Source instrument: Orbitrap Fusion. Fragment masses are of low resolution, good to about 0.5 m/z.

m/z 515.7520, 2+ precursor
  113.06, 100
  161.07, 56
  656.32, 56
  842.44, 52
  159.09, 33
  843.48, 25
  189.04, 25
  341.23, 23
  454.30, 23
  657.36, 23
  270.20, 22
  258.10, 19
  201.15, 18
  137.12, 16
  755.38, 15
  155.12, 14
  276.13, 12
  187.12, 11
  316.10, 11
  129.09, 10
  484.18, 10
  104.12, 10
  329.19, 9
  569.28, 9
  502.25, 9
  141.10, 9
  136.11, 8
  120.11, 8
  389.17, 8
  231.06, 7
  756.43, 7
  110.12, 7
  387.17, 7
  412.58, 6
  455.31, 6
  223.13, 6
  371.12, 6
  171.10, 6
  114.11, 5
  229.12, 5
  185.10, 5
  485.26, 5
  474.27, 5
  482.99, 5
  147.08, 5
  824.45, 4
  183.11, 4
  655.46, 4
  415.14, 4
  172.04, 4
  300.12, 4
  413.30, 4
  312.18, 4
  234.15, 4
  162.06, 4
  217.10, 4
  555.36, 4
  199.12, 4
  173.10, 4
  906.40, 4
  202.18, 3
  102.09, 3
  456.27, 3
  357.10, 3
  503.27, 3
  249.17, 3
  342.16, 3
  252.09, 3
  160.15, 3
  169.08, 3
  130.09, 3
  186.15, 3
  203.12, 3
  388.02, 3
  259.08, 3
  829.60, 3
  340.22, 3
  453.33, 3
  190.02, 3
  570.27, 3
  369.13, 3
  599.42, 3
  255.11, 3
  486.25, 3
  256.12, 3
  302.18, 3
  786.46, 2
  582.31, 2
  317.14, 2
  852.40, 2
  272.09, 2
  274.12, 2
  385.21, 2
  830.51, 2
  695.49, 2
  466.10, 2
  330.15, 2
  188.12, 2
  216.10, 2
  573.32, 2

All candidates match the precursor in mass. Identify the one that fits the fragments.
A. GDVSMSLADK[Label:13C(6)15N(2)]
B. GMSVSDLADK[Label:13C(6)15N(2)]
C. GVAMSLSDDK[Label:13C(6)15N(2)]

GMSVSDLADK[Label:13C(6)15N(2)] (B).

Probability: 99%
Annotation: a_2+ (161.07), y_6+ (656.32), y_8+ (842.44), y_8+ M+1 (843.48), b_2+ (189.04), y_3+ (341.23), y_4+ (454.30), y_6+ M+1 (657.36), y_2+ (270.20), b_3-H2O+ (258.10), y_1-H2O+ (137.12), y_7+ (755.38), y_1+ (155.12), b_3+ (276.13), M immonium (104.12), y_5+ (569.28), y_7+ M+1 (756.43), y_4+ M+1 (455.31), b_2-H2O+ (171.10), y_8-H2O+ (824.45), b_4-H2O+ (357.10), y_2-H2O+ (252.09), y_5+ M+1 (570.27)